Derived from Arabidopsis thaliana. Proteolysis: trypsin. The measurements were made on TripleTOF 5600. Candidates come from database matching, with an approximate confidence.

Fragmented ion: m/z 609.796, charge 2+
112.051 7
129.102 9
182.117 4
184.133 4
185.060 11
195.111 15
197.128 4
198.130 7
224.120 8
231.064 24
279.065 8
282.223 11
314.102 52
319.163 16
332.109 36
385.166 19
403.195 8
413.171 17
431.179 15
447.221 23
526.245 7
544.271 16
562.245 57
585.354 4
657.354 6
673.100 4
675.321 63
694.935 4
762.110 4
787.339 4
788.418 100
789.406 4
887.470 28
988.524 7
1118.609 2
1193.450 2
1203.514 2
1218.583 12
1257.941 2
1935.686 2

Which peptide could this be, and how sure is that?
DDTVILDGAGDK (high, 99%)

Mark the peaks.
129.102 = y1-H2O | 231.064 = b2 | 314.102 = b3-H2O | 319.163 = y3 | 332.109 = b3 | 413.171 = b4-H2O | 431.179 = b4 | 447.221 = y5 | 526.245 = b5-H2O | 544.271 = b5 | 562.245 = y6 | 657.354 = b6 | 675.321 = y7 | 788.418 = y8 | 887.470 = y9 | 988.524 = y10 | 1218.583 = p

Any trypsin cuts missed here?
Missed sites: 0.

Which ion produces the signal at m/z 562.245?
The ion y6 accounts for m/z 562.245: the last 6 residues (DGAGDK), charge 1+.

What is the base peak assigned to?
The annotation at m/z 788.418 is y8, which stands for the last 8 residues (ILDGAGDK), charge 1+.